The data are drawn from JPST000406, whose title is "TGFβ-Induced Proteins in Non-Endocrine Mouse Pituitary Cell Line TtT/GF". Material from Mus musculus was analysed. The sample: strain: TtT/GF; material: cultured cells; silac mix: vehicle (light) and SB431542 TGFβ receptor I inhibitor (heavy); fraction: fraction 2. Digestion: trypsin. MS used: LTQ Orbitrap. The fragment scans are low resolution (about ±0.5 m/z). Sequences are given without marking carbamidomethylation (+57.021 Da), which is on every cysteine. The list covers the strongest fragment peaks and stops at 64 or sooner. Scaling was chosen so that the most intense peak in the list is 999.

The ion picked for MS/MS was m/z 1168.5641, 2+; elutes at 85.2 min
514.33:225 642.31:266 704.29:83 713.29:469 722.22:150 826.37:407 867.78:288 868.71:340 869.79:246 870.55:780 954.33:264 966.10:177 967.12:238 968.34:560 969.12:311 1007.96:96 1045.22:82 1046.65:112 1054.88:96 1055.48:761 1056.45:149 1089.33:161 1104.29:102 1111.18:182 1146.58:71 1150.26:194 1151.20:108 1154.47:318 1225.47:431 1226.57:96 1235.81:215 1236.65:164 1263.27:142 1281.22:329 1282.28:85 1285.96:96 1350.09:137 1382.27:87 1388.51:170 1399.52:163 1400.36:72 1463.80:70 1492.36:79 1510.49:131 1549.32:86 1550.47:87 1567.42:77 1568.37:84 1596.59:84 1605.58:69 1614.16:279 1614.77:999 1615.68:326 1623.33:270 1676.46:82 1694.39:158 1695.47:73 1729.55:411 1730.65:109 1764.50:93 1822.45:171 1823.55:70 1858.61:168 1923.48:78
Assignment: ASYGVEDPEYAVTQLAQTTMR[+6.0201], confident, 99%
Elemental formula: C94[13C]6H156N26O36S | Calculated mass: 2335.1098 Da | Cleavages seen: 15 of 20 | From protein: Stomatin-like protein 2, mitochondrial (Stoml2, Q99JB2) | Location: 115-135 | Species: Mus musculus | Measured neutral mass: 2335.114 Da
Interpreted peaks: 1614.77 is y(14), 1055.48 is y(9), 713.29 is y(6), 1225.47 is y(11), 1729.55 is y(15), 826.37 is y(7), 1281.22 is b(12), 1615.68 is y(14) isotope, 1154.47 is y(10), 642.31 is y(5), 954.33 is y(8), 514.33 is y(4), 1111.18 is b(10), 1388.51 is y(12), 1858.61 is y(16), 1089.33 is y(19)^2+, 1694.39 is b(16), 722.22 is b(7), 1056.45 is y(9) isotope, 1263.27 is b(12)-H2O, 1510.49 is b(14), 1730.65 is y(15) isotope, 1007.96 is y(18)^2+, 1226.57 is y(11) isotope, 1382.27 is b(13), 1282.28 is b(12) isotope, 1596.59 is y(14)-H2O, 704.29 is b(7)-H2O, 1492.36 is b(14)-H2O, 1923.48 is b(18), 1695.47 is b(16) isotope, 1605.58 is b(15)-H2O